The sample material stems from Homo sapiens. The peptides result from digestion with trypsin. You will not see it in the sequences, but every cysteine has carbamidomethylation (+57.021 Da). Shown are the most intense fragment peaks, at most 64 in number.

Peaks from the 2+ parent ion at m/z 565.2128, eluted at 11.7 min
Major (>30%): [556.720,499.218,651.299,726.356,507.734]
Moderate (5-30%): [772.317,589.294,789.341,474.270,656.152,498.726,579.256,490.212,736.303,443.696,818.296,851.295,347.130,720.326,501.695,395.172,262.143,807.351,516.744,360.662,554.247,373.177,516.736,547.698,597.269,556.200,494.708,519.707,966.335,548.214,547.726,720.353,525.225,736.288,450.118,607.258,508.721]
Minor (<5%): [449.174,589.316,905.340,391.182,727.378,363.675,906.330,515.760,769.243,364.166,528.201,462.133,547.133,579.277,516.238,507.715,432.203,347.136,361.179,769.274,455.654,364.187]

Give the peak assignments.
* 361.18 = y3
* 474.27 = y4
* 589.29 = y5
* 726.36 = y6
* 363.68 = y6²⁺
* 443.70 = y7²⁺
* 656.15 = b4
* 769.24 = b5
* 556.20 = precursor-H2O²⁺

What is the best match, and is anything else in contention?
- Y(ph)CHDLGER | 99%